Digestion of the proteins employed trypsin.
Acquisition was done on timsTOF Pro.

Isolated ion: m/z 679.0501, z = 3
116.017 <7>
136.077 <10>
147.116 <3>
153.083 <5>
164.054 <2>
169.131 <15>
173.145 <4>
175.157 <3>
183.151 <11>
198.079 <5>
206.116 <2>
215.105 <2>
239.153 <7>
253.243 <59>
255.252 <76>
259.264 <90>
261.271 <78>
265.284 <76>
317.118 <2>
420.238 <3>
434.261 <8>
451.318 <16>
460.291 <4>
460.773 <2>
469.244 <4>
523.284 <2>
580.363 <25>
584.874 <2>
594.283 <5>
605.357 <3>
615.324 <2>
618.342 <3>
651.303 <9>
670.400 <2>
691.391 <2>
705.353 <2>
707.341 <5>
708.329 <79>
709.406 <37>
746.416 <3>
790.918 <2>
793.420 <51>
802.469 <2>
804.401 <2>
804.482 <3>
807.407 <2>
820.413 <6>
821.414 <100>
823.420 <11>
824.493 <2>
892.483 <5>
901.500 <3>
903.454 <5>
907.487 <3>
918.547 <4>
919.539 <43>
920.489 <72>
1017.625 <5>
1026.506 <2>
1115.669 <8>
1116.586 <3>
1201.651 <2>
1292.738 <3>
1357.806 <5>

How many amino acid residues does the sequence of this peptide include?
Residues: 13.

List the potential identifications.
[TMTpro]-EC[Carbamidomethyl]GGIVPVPLEEK[TMTpro] [0.99]

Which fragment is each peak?
451.318 y1+, 580.363 y2+, 709.406 y3+, 919.539 y5+, 1115.669 y7+, 434.261 b1+, 594.283 b2+, 651.303 b3+, 708.329 b4+, 821.414 b5+, 920.489 b6+, 1116.586 b8+, 691.391 y3-H2O+, 804.482 y4-H2O+, 793.420 a5+, 892.483 a6+

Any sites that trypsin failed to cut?
Missed sites: 0.

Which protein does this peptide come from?
Small ribosomal subunit protein bS6m (A0A8C2LKA2), residues 104 to 116 (shared; other genes: 2).

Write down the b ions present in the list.
b1, b2, b3, b4, b5, b6 and b8.

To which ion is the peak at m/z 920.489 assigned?
m/z: 920.489 | Ion: b6+ | Description: the first 6 residues (ECGGIV), charge 1+